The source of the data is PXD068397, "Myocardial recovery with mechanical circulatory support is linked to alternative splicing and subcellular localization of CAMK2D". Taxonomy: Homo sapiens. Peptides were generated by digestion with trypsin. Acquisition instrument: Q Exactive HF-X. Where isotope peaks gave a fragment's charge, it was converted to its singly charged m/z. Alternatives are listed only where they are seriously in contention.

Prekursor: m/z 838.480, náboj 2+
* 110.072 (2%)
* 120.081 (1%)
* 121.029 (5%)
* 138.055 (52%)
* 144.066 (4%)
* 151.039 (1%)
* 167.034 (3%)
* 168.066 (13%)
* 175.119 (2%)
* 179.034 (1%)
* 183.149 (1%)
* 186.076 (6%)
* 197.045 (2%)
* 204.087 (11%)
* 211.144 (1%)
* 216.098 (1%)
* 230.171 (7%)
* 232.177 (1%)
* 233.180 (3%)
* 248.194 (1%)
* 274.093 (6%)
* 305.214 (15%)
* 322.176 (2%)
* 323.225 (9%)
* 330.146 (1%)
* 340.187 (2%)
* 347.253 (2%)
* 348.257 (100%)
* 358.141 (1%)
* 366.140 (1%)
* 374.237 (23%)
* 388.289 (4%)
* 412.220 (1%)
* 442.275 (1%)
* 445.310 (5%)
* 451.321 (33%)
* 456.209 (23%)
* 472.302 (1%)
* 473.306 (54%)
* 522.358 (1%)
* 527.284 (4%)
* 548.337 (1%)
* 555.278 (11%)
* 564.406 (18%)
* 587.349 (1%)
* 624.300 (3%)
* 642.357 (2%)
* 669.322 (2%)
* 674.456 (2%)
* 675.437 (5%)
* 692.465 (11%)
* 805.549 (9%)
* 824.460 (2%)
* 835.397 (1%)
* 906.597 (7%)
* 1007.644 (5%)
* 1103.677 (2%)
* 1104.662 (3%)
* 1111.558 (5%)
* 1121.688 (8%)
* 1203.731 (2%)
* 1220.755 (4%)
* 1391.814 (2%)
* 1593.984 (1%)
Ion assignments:
ion	m/z
y1	451.321
y2	564.406
y3	692.465
y4	805.549
y5	906.597
y6	1007.644
y7	1121.688
y8	1220.755
b1	456.209
b2	555.278
b3	669.322
y3-18	674.456
y3-17	675.437
y7-18	1103.677
y7-17	1104.662
y8-17	1203.731
a2	527.284
cleaved tag	305.214
Candidate: [+304.2071]-C[+47.9847]VNTTLQIK[+304.2071]
Match confidence: 90%
Chemical formula: C59[13C]14H128N14[15N]4O23S | Calculated mass: 1674.9472 Da | Cleavages seen: 8 of 8 | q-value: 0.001 | Source protein: Adenylyl cyclase-associated protein 1 (CAP1, Q01518) | Observed mass: 1674.945 Da | Residues whose order the peaks leave open: none